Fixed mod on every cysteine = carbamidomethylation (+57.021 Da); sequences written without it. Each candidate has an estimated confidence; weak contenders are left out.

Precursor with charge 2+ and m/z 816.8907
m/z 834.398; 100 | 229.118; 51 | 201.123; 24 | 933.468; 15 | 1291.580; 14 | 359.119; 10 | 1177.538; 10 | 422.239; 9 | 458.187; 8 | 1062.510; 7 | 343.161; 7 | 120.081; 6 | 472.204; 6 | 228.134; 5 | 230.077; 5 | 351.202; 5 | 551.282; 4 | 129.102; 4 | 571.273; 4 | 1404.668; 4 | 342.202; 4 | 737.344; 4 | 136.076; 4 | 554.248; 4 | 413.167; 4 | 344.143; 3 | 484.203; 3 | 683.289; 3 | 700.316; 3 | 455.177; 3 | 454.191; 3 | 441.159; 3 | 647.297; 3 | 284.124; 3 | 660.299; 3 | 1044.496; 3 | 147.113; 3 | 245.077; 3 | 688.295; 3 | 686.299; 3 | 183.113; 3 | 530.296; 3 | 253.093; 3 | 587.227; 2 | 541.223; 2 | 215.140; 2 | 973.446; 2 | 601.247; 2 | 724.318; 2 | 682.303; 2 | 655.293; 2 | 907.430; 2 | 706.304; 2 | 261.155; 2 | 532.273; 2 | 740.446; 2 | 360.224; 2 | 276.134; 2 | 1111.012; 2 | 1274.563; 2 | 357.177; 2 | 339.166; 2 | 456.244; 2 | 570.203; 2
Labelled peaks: {"147.113": "y1", "351.202": "y3", "422.239": "y4", "551.282": "y5", "737.344": "y7", "834.398": "y8", "933.468": "y9", "1062.510": "y10", "1177.538": "y11", "1291.580": "y12", "1404.668": "y13", "229.118": "b2", "342.202": "b3", "456.244": "b4", "571.273": "b5", "700.316": "b6", "129.102": "y1-H2O", "1044.496": "y10-H2O", "1274.563": "y12-NH3", "554.248": "b5-NH3", "682.303": "b6-H2O", "683.289": "b6-NH3", "201.123": "a2", "228.134": "internal-IN", "230.077": "internal-ND", "245.077": "internal-DE", "276.134": "internal-AGF", "284.124": "internal-PGE", "339.166": "internal-EIN-H2O", "343.161": "internal-IND", "344.143": "internal-DEV", "357.177": "internal-EIN", "359.119": "internal-NDE", "413.167": "internal-PGEE", "458.187": "internal-NDEV", "472.204": "internal-EIND", "484.203": "internal-PGEEA", "541.223": "internal-PGEEAG", "120.081": "imm(F)"}
Best match: VEINDEVPGEEAGFK, 99%
Calculated mass: 1631.7679 Da; Precursor mass error: -0.6 ppm; Taxon: Myxococcus xanthus; Residues the ladder does not order: V1-E2, G9-E10, G13-F14

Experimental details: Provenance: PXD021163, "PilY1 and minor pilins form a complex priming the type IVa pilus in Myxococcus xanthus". This one is from Myxococcus xanthus DK 1622. Recorded for this sample: strain: DK1622 derivative. The digestion used trypsin. Instrument | Q Exactive.